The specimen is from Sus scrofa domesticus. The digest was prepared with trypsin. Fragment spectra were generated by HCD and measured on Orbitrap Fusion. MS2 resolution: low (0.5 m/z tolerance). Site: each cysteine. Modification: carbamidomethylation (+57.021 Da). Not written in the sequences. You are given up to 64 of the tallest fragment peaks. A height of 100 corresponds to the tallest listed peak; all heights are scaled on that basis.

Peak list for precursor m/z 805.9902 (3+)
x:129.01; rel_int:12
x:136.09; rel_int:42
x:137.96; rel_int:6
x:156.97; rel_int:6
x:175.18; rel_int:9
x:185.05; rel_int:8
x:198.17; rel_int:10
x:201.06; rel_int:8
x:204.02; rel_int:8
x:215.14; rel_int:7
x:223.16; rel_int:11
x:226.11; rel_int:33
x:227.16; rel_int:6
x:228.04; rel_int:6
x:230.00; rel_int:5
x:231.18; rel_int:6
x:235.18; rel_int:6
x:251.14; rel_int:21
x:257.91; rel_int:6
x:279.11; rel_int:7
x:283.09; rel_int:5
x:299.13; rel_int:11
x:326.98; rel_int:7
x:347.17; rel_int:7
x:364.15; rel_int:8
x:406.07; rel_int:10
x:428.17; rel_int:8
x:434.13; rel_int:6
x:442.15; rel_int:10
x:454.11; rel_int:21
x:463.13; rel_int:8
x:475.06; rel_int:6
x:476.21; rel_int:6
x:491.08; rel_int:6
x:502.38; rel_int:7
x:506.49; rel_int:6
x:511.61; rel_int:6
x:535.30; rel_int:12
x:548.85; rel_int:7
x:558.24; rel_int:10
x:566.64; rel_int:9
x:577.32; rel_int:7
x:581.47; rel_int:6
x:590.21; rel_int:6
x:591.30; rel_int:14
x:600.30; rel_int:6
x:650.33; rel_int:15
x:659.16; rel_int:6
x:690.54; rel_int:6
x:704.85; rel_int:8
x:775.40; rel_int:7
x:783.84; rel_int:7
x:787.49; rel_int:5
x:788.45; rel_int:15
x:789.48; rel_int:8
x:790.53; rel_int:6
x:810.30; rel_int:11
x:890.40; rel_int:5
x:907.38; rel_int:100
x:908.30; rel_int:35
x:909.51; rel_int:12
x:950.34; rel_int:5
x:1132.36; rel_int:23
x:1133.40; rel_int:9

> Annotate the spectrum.
175.18 y1 +R
535.30 y4 +EAC
650.33 y5 +D
810.30 y6 +C
907.38 y7 +P
454.11 y7^2+
1132.36 y9 +PQ
566.64 y9^2+
442.15 b3 +YYD
890.40 y7-17
299.13 a2
406.07 y3 or y6^2+
136.09 imm. Y
908.30 y7 isotope
1133.40 y9 isotope

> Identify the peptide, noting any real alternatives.
* YYDYNSVSYEPQPCDEACR: 0.99

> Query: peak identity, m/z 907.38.
m/z 907.38 is labelled y7, which refers to the last 7 residues (PCDEACR), charge 1+.

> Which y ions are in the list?
y1, y4, y5, y6, y7 and y9.